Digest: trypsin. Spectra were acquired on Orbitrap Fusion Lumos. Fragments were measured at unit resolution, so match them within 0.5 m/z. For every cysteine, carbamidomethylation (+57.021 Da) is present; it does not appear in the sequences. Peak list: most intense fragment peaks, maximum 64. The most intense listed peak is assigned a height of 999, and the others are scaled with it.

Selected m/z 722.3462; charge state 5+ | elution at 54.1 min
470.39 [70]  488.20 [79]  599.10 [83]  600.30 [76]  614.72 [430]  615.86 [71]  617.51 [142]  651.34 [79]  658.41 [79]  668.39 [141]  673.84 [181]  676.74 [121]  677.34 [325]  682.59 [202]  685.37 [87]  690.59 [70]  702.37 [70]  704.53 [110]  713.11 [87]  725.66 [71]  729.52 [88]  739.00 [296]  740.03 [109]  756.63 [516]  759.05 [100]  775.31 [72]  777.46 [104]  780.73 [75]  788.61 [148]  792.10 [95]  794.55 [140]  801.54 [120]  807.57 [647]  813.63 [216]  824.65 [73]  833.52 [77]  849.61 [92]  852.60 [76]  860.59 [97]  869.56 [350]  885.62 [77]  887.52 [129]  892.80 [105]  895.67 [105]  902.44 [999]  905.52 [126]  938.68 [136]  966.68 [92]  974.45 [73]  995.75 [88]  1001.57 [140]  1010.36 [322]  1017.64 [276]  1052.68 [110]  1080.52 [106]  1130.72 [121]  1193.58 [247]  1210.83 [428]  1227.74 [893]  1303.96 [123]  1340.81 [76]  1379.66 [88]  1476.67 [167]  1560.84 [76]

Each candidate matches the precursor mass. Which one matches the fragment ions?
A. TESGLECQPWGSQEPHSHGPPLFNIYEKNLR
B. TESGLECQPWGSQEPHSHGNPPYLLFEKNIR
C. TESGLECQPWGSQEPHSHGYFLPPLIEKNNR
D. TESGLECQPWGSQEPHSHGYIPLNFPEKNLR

D, namely TESGLECQPWGSQEPHSHGYIPLNFPEKNLR. Matches (b and y ions) = 19 for A, 19 for B, 22 for C and 26 for D.

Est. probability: 0.99
Annotation: b5-H2O (470.39); b5 (488.20); y10^2 (614.72); b6 (617.51); y17^3 (673.84); y6 (756.63); b7 (777.46); y20^3 or b21-H2O^3 (788.61); b21^3 (794.55); y21^3 (807.57); y14^2 (849.61); y22^3 (869.56); y7-H2O (885.62); b8-H2O (887.52); b8 (905.52); y17^2 (1010.36); y8 (1017.64); y9 (1130.72); y21^2 (1210.83); y10 (1227.74); y22^2 (1303.96); y11 (1340.81)